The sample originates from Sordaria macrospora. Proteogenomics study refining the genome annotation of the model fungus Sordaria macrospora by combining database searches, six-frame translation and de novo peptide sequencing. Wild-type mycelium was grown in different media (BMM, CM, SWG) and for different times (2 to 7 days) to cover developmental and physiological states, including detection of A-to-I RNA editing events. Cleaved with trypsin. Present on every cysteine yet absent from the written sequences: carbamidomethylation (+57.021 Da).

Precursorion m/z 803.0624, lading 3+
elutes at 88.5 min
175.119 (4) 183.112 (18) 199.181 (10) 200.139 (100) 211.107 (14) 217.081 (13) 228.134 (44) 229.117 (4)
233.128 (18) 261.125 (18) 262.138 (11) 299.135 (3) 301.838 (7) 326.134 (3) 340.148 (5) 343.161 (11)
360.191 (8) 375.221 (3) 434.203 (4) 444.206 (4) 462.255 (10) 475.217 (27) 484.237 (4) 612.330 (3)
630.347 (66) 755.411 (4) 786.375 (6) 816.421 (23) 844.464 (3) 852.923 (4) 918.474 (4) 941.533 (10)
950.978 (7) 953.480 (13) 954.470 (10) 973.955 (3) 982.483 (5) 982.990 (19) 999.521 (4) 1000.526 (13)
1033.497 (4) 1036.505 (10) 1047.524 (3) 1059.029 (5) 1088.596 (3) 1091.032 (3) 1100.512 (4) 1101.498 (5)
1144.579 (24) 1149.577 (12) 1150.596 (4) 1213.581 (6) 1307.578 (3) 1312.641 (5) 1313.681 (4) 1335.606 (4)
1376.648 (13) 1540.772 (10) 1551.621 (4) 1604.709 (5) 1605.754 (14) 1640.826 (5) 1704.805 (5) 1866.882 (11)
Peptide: NLDTPYVDLYLM[Oxidation]HWPASLDK
Probability: 99%
Runners-up: nothing close
Theoretical neutral mass: 2406.1566 Da | Mass error: +3.6 ppm | Intensity explained: 62% | Bond coverage: 13 of 19 | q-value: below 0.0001 | Source protein: NADP-dependent oxidoreductase domain-containing protein (SMACR_01090, A0A8S8ZGU4) | Species: Sordaria macrospora | Neutral mass: 2406.165 Da | Order not shown by the fragments: N1-L2, Y6-L9, P15-A16, D19-K20
Fragment annotation: 200.139 a2, 630.347 y6, 228.134 b2, 475.217 internal PYVD, 816.421 y7, 261.125 internal LM[Oxidation], 211.107 b2-NH3, 1376.648 y11, 953.480 y8, 217.081 internal DT, 343.161 b3, 262.138 y2, 1866.882 y15, 462.255 y4, 1540.772 y13-CH4SO, 360.191 internal PYV, 1213.581 y10, 786.375 b7-NH3, 982.483 y16^2, 444.206 b4, 484.237 internal PASLD, 1100.512 y9, 229.117 internal LD, 326.134 b3-NH3, 375.221 y3, 612.330 y6-H2O, 973.955 y16-NH3^2